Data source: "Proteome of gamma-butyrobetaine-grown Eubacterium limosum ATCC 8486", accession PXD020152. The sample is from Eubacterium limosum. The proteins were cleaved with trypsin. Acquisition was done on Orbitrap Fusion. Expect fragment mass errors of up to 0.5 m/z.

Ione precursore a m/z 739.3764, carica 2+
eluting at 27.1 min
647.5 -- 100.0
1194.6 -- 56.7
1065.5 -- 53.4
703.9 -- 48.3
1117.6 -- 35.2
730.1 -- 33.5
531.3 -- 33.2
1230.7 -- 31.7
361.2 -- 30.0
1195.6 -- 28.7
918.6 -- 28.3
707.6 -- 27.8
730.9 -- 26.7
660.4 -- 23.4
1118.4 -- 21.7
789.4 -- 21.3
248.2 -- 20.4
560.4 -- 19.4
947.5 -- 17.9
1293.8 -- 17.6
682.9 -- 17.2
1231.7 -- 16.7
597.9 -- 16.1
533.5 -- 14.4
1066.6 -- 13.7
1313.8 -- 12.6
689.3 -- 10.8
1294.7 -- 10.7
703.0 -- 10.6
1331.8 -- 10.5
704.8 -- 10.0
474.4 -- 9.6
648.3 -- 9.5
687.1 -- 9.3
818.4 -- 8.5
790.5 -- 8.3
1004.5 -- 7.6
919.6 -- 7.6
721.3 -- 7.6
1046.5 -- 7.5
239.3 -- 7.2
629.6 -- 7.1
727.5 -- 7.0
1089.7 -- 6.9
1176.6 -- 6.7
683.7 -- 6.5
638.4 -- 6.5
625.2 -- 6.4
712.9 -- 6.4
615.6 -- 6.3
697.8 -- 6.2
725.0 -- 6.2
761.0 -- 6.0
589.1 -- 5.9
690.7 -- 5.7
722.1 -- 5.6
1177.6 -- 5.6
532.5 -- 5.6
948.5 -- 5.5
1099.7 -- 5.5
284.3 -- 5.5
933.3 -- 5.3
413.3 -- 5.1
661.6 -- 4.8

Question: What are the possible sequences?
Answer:
#1 IAVEM[Oxidation]EEEGLITK [99%]

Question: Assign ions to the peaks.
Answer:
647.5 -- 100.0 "y11^2+"
1194.6 -- 56.7 "y10"
1065.5 -- 53.4 "y9"
703.9 -- 48.3 "n/a"
1117.6 -- 35.2 "b10"
730.1 -- 33.5 "prec-H2O^2+"
531.3 -- 33.2 "y5"
1230.7 -- 31.7 "b11"
361.2 -- 30.0 "y3"
1195.6 -- 28.7 "y10 M+1"
918.6 -- 28.3 "y8"
707.6 -- 27.8 "n/a"
730.9 -- 26.7 "n/a"
660.4 -- 23.4 "y6"
1118.4 -- 21.7 "b10 M+1"
789.4 -- 21.3 "y7"
248.2 -- 20.4 "y2"
560.4 -- 19.4 "b5"
947.5 -- 17.9 "b8"
1293.8 -- 17.6 "y11"
682.9 -- 17.2 "y12^2+"
1231.7 -- 16.7 "b11 M+1"
597.9 -- 16.1 "y10^2+"
533.5 -- 14.4 "y9^2+"
1066.6 -- 13.7 "y9 M+1"
1313.8 -- 12.6 "b12-H2O"
689.3 -- 10.8 "b6"
1294.7 -- 10.7 "y11 M+1"
703.0 -- 10.6 "n/a"
1331.8 -- 10.5 "b12"
704.8 -- 10.0 "n/a"
474.4 -- 9.6 "y4"
648.3 -- 9.5 "n/a"
687.1 -- 9.3 "n/a"
818.4 -- 8.5 "b7"
790.5 -- 8.3 "y7 M+1"
1004.5 -- 7.6 "b9"
919.6 -- 7.6 "y8 M+1"
721.3 -- 7.6 "n/a"
1046.5 -- 7.5 "n/a"
239.3 -- 7.2 "n/a"
629.6 -- 7.1 "n/a"
727.5 -- 7.0 "n/a"
1089.7 -- 6.9 "a10"
1176.6 -- 6.7 "y10-H2O"
683.7 -- 6.5 "n/a"
638.4 -- 6.5 "y11-H2O^2+"
625.2 -- 6.4 "n/a"
712.9 -- 6.4 "n/a"
615.6 -- 6.3 "n/a"
697.8 -- 6.2 "n/a"
725.0 -- 6.2 "n/a"
761.0 -- 6.0 "n/a"
589.1 -- 5.9 "n/a"
690.7 -- 5.7 "n/a"
722.1 -- 5.6 "n/a"
1177.6 -- 5.6 "n/a"
532.5 -- 5.6 "n/a"
948.5 -- 5.5 "b8 M+1"
1099.7 -- 5.5 "b10-H2O"
284.3 -- 5.5 "b3"
933.3 -- 5.3 "n/a"
413.3 -- 5.1 "b4"
661.6 -- 4.8 "y6 M+1"